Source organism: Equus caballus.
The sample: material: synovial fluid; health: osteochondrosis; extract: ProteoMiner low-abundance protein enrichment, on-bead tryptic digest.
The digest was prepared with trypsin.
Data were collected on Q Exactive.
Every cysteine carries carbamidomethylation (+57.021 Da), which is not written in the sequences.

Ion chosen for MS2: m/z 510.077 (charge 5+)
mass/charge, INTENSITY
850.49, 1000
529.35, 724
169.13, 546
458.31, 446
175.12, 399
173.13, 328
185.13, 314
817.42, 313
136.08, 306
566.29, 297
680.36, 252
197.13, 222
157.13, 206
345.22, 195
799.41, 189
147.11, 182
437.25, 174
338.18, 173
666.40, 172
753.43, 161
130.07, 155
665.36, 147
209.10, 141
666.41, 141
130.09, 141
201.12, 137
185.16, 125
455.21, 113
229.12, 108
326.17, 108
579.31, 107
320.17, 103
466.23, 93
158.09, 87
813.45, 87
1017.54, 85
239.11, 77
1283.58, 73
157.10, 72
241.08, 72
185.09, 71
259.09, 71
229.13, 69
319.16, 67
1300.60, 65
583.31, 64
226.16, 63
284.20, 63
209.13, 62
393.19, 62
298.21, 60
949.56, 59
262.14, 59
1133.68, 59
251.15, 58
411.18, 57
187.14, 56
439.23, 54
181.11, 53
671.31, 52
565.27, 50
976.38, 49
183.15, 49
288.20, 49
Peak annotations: y8 = 850.49, y5 = 529.35, int PV-CO = 169.13, y4 = 458.31, y1 = 175.12, int LA = 185.13, immonium Y = 136.08, b14+++ = 566.29, int PV = 197.13, int LA-CO = 157.13, y3 = 345.22, b13++ = 799.41, y6 = 666.40, y7 = 753.43, int HA = 209.10, int PVEE = 455.21, int VE = 229.12, int PVE = 326.17, y1-NH3 = 158.09, b10-NH3 = 1283.58, int PS-CO = 157.10, int EE-H2O = 241.08, int PS = 185.09, int EE = 259.09, y2-NH3 = 229.13, b10 = 1300.60, b5 = 583.31, b2 = 226.16, int ALV = 284.20, b2-NH3 = 209.13, int PSHA = 393.19, int LAL = 298.21, y9 = 949.56, y11 = 1133.68, int HL = 251.15, int CHL = 411.18, int HA-CO = 181.11
Proposed peptide: KPVEEYKECHLALVPSHAIVAR 0.99
Mods: only the fixed ones
Chemical formula: C114H184N32O32S
Backbone bonds with an ion: 12 of 21
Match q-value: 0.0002
Source protein: Transferrin (TF, F6PKE1)
Protein positions: 208-229
Species: Equus caballus
Precursor neutral mass: 2545.349 Da
Residues whose order the peaks leave open: K1-P2, V3-E5, Y6-H10, A12-L13, V20-A21
Looks chimeric with: SLHTLFGDK (2+), giving y1 = 147.11, b2 = 201.12, y2 = 262.14, y3 = 319.16, b3 = 338.18, b4 = 439.23, y4 = 466.23, y5 = 579.31, y6 = 680.36, y7 = 817.42